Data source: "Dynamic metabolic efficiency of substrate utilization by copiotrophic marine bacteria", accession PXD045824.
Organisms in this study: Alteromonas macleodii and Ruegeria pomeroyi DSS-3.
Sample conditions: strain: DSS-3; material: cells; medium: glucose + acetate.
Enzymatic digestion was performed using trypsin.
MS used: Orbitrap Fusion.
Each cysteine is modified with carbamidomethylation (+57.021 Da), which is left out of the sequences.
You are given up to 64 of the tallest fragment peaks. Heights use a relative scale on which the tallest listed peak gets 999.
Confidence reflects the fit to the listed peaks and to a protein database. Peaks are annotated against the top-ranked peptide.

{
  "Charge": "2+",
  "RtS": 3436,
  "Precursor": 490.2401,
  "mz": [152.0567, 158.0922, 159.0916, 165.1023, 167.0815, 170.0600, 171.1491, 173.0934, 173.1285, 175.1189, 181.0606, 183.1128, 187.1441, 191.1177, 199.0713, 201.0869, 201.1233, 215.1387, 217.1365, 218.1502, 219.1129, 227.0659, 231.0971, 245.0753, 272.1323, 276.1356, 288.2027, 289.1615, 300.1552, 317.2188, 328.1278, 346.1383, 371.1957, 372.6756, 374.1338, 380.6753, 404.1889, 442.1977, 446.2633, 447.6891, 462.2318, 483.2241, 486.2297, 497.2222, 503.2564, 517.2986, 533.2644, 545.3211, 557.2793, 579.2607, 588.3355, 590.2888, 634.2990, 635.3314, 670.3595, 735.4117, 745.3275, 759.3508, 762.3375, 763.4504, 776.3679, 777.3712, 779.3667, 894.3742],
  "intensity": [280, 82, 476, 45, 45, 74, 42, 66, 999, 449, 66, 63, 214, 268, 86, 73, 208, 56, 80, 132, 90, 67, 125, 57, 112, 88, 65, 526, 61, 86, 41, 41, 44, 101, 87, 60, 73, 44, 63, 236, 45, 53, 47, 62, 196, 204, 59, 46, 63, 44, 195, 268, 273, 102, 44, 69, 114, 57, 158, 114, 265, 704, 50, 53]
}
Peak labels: y2+ (218.1502) | y3+ (317.2188) | y4+ (446.2633) | y5+ (517.2986) | y6+ (588.3355) | y7+ (735.4117) | b2+ (245.0753) | b7+ (762.3375) | y2-NH3+ (201.1233) | b2-H2O+ (227.0659) | b3-H2O+ (374.1338)
Ranked matches:
* EDFAAEVAK - 90%
PTMs: none; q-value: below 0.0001; Organism: Ruegeria pomeroyi; Residues the ladder does not order: E1-D2, A8-K9